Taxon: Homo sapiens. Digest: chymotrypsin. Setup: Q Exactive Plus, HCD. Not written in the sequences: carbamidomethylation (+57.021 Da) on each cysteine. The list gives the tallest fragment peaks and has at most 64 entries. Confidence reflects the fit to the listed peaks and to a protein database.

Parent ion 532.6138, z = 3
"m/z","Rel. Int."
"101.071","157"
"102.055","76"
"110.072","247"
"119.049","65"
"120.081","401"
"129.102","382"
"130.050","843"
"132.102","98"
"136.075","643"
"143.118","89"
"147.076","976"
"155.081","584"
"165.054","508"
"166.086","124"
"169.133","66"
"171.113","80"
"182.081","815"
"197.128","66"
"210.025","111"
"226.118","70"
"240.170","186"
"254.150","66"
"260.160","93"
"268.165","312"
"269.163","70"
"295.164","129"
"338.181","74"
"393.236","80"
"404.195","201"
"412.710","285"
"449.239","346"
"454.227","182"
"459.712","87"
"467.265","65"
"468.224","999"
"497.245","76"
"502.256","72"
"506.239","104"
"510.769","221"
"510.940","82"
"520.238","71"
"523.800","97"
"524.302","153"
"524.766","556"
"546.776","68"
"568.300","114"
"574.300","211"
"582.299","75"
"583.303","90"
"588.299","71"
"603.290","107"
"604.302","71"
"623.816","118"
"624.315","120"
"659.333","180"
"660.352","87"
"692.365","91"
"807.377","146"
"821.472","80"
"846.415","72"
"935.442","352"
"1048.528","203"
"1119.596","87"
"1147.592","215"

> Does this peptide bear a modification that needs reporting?
No modifications to list.

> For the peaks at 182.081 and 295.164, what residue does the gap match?
The interval measures 113.083 and matches leucine or isoleucine (L/I), residue mass 113.084.

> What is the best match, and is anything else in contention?
RHVNGQDQIVPGLY (prob. 99%)

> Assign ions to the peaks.
468.224 is b8(2+) | 182.081 is y1 | 136.075 is Y immonium | 524.766 is b9(2+) | 935.442 is b8 | 449.239 is y4 | 268.165 is int(PGL) | 110.072 is H immonium | 1147.592 is b10 | 574.300 is b10(2+) | 1048.528 is b9 | 404.195 is b7(2+) | 101.071 is Q immonium | 807.377 is b7 | 295.164 is y2 | 1119.596 is a10 | 459.712 is b8-17(2+) | 393.236 is b3 | 254.150 is int(VPG)

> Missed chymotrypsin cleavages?
Yes, 1; the enzyme did not cut after L13.

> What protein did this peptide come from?
Succinate dehydrogenase [ubiquinone] flavoprotein subunit, mitochondrial (SDHA, P31040), residues 423 to 436.

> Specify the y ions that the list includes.
y1, y2 and y4.

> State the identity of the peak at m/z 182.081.
m/z 182.081 is assigned as y1, that is, the last residue (Y), charge 1+.